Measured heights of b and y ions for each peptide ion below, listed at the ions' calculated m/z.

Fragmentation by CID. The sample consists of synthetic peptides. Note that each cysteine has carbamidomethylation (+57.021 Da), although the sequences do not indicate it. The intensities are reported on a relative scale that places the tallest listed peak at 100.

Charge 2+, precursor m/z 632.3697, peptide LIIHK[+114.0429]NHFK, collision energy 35
227.175 13 b2
239.163 1 b4++
294.181 15 y2
340.259 1 b3
360.232 1 b5++
417.253 1 b6++
431.240 8 y3
462.744 50 y6++
477.318 12 b4
485.783 7 b7++
519.286 100 y7++
545.283 51 y4
559.317 55 b8++
575.828 45 y8++
719.456 13 b5
787.421 33 y5
833.499 12 b6
924.480 32 y6
970.558 23 b7
1037.564 14 y7
1117.626 15 b8

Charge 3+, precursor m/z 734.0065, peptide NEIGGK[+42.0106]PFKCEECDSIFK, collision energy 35
244.093 5 b2
294.181 1 y2
357.177 9 b3
414.198 1 b4
494.297 2 y4
587.290 1 b10++
594.239 1 y9++
609.324 1 y5
641.325 4 b6
651.811 3 b11++
658.286 2 y10++
716.332 6 b12++
769.355 3 y6
780.347 23 y12++
853.861 1 b14++
865.400 3 y13++
885.446 1 b8
893.911 11 y14++
898.398 3 y7
922.421 99 y15++
953.919 1 b16++
978.963 100 y16++
1027.440 5 y8
1043.485 1 y17++
1187.471 2 y9

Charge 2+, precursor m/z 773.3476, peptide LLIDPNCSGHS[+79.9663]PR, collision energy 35
227.175 7 b2
272.172 36 y2
340.259 2 b3
439.170 10 y3
440.660 7 y7++
455.286 35 b4
497.682 63 y8++
546.208 100 y9++
552.339 1 b5
576.229 3 y4
603.721 44 y10++
633.250 6 y5
637.765 3 b11++
660.264 31 y11++
666.382 7 b6
686.292 5 b12++
716.806 13 y12++
720.282 9 y6
826.413 5 b7
880.313 3 y7
913.445 2 b8
970.466 3 b9
994.356 13 y8
1091.409 66 y9
1107.525 8 b10
1206.436 11 y10
1274.524 9 b11
1319.520 4 y11

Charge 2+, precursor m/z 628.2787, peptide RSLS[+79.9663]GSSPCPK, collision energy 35
244.166 30 y2
357.224 5 b3
378.158 1 b7++
404.196 9 y3
426.684 2 b8++
501.249 33 y4
506.712 3 y9++
524.223 1 b4
550.228 5 y10++
555.226 8 b10++
581.244 7 b5
588.281 100 y5
668.276 3 b6
675.313 3 y6
732.334 2 y7
755.308 5 b7
852.361 4 b8
899.333 3 y8
1012.392 20 b9
1099.449 3 y10
1109.445 7 b10

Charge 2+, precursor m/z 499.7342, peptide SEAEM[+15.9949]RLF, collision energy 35
166.086 31 y1
217.082 20 b2
279.170 6 y2
288.119 10 b3
356.178 3 y5++
360.653 9 b6++
391.697 21 y6++
417.162 100 b4
435.271 17 y3
456.218 7 y7++
564.197 6 b5
582.307 24 y4
711.349 30 y5
720.298 9 b6
782.387 36 y6
833.382 57 b7

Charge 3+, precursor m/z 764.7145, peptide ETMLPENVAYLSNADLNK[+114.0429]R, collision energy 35
475.222 1 b4
644.384 3 y4
909.461 100 y15++
966.003 2 y16++
1031.523 2 y8

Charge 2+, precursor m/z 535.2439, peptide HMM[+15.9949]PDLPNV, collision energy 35
232.129 2 y2
329.182 72 y3
416.142 4 b3
419.683 7 b7++
442.266 4 y4
476.704 14 b8++
513.195 5 b4
628.222 3 b5
654.346 4 y6
741.306 100 b6
952.402 5 b8